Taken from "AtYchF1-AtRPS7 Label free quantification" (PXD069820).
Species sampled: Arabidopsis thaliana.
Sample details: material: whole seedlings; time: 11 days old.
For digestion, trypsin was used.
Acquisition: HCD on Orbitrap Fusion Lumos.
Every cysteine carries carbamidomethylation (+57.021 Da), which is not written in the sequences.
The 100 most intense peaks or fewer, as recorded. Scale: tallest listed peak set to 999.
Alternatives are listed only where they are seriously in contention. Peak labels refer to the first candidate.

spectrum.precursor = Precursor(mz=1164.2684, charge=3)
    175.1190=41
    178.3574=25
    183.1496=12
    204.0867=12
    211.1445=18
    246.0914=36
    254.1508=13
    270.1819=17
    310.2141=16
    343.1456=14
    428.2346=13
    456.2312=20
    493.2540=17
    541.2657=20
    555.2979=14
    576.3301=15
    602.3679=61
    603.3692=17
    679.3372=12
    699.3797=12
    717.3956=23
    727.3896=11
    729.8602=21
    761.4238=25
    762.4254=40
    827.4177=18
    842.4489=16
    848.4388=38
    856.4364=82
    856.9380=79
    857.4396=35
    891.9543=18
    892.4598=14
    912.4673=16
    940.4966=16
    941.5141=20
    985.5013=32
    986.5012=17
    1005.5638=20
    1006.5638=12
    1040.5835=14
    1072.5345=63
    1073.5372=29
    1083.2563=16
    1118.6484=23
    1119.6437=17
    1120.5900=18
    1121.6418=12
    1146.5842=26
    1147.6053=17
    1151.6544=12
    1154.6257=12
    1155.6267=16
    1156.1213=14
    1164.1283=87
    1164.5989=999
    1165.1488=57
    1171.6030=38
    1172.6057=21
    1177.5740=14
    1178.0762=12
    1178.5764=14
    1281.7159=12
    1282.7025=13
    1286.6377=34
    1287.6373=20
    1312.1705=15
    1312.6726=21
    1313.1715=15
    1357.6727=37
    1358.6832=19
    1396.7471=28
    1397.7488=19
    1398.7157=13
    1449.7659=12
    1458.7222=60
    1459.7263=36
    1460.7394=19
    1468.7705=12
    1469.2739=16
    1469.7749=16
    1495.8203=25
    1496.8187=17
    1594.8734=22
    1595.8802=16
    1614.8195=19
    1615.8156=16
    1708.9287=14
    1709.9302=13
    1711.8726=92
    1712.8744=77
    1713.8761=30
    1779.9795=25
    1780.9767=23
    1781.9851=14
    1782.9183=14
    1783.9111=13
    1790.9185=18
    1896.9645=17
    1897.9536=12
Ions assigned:
y1: 175.1190
y6: 602.3679
y7: 717.3956
y8: 848.4388
y9: 985.5013
y9++: 493.2540
y10: 1072.5345
y11: 1171.6030
y12: 1286.6377
y13: 1357.6727
y13++: 679.3372
y14: 1458.7222
y14++: 729.8602
y16: 1614.8195
y17: 1711.8726
y17++: 856.4364
y18: 1782.9183
y18++: 891.9543
y19: 1896.9645
y25++: 1312.1705
y28++: 1468.7705
y32+++: 1120.5900
b2: 246.0914
b3: 343.1456
b4: 456.2312
b5: 555.2979
b9: 1005.5638
b10: 1118.6484
b11: 1281.7159
b12: 1396.7471
b13: 1495.8203
b14: 1594.8734
b15: 1708.9287
b16: 1779.9795
y7-H2O: 699.3797
a4: 428.2346
int. PL-CO: 183.1496
int. PL: 211.1445
int. PGV: 254.1508
int. AVV: 270.1819
int. PLV: 310.2141
int. PGVTAD: 541.2657
y6 13C: 603.3692
y17++ 13C: 856.9380
y17++ 13C2: 857.4396
y18++ 13C: 892.4598
y9 13C: 986.5012
b9 13C: 1006.5638
y10 13C: 1073.5372
b10 13C: 1119.6437
y11 13C: 1172.6057
y12 13C: 1287.6373
y25++ 13C: 1312.6726
y25++ 13C2: 1313.1715
y13 13C: 1358.6832
b12 13C: 1397.7488
y14 13C: 1459.7263
y14 13C2: 1460.7394
y28++ 13C: 1469.2739
y28++ 13C2: 1469.7749
b13 13C: 1496.8187
b14 13C: 1595.8802
y16 13C: 1615.8156
b15 13C: 1709.9302
y17 13C: 1712.8744
y17 13C2: 1713.8761
b16 13C: 1780.9767
b16 13C2: 1781.9851
y18 13C: 1783.9111
y19 13C: 1897.9536
Match: MNPLVSLLHLYDVVNAPGVTADVSHMDTGAVVR [high]
Modifications: none
Elemental formula: C153H248N42O47S2
Theoretical neutral mass: 3489.7748 Da
Share of listed intensity explained: 53%
Bond coverage: 25 of 32
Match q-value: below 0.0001